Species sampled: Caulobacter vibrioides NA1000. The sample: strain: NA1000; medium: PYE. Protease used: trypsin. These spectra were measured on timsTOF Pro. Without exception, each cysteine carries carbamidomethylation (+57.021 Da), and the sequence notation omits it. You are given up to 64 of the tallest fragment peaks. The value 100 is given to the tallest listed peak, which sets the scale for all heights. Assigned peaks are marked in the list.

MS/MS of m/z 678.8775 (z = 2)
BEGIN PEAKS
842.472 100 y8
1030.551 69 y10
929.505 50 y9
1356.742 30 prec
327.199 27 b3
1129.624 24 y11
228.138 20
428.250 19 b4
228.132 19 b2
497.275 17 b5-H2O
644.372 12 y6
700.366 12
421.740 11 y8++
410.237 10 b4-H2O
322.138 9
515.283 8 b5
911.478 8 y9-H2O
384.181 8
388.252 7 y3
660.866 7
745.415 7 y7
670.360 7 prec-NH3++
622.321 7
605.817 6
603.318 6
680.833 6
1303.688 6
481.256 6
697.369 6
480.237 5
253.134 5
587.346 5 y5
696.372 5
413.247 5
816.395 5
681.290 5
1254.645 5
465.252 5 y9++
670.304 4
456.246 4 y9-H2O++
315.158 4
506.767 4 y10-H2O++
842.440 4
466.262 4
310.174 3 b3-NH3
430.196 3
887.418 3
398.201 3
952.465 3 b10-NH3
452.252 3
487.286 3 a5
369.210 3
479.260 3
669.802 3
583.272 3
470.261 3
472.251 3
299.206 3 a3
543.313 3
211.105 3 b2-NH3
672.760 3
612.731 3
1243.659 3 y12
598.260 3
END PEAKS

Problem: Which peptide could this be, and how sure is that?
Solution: INVTSPTGAQQLK
Match confidence: near certain, 99%